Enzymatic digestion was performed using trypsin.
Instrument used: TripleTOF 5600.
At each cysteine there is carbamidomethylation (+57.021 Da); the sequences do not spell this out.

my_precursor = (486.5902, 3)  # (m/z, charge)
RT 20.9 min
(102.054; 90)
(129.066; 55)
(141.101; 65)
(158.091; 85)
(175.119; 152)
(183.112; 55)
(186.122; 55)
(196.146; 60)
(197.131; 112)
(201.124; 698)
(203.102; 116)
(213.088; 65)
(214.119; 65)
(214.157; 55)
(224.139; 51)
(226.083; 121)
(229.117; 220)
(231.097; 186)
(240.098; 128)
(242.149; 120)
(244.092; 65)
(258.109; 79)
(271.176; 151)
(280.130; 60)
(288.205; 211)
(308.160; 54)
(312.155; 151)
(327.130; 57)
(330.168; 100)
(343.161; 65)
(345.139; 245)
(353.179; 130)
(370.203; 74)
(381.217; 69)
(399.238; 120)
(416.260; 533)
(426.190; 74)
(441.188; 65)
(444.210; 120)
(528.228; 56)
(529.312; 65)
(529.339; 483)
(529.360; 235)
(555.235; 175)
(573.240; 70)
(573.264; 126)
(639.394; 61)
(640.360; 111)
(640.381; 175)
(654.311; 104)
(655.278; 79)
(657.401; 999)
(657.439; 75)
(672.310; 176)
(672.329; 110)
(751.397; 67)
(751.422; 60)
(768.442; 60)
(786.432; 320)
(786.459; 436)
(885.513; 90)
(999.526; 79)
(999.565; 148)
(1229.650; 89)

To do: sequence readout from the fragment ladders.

The 3+ precursor at m/z 486.5902 corresponds to a neutral mass of 1456.749 Da.

y series, C-terminal end first, starting from the mass of water plus a proton (19.018):
y1 175.119: +156.101 = R
y2 288.205: +113.086 = L/I
y3 416.260: +128.055 = Q
y4 529.339: +113.079 = L/I
y5 657.401: +128.062 = Q
y6 786.459: +129.058 = E
y7 885.513: +99.054 = V
y8 999.565: +114.052 = N
y10 1229.650: +230.085 = tentatively E + T, order unknown
How far from the last y ion to MH+? 228.11 = tentatively D + L/I, or E + V, or M + P, order unknown

From the N-terminus, the b series, with one proton (1.007) as its origin:
b2 229.117: +228.110 = tentatively D + L/I, or E + V, or M + P, order unknown
b3 330.168: +101.051 = T
b5 573.240: +243.072 = tentatively D + Q, or E + N, order unknown

The complement of y 999.565 lies 129.03 from b 330.168: E

Partial sequence: [228.110]TENVEQLQLR. Mass does not tell L from I, so L stands for either.

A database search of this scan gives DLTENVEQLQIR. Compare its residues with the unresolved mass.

228.110 = DL (calculated 228.111)
The peptide's calculated mass is 1456.752 Da.

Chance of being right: 99%
Peak identities: 657.401 = y5, 201.124 = a2, 416.260 = y3, 529.339 = y4, 786.459 = y6, 345.139 = TEN internal, 229.117 = b2, 288.205 = y2, 231.097 = TE internal, 640.381 = y5-NH3, 555.235 = b5-H2O, 175.119 = y1, 271.176 = y2-NH3, 312.155 = b3-H2O, 999.565 = y8, 240.098 = EQ-H2O internal, 226.083 = EN-H2O internal, 399.238 = y3-NH3, 444.210 = TENV internal, 242.149 = QL internal, 203.102 = TE-CO internal, 672.329 = b6, 654.311 = b6-H2O, 330.168 = b3, 885.513 = y7, 102.054 = imm(E), 1229.650 = y10, 158.091 = y1-NH3, 258.109 = EQ internal, 573.240 = b5, 343.161 = ENV internal, 214.119 = NV internal, 244.092 = EN internal, 213.088 = TE-H2O internal, 768.442 = y6-H2O, 327.130 = TEN-H2O internal, 214.157 = QL-CO internal, 186.122 = NV-CO internal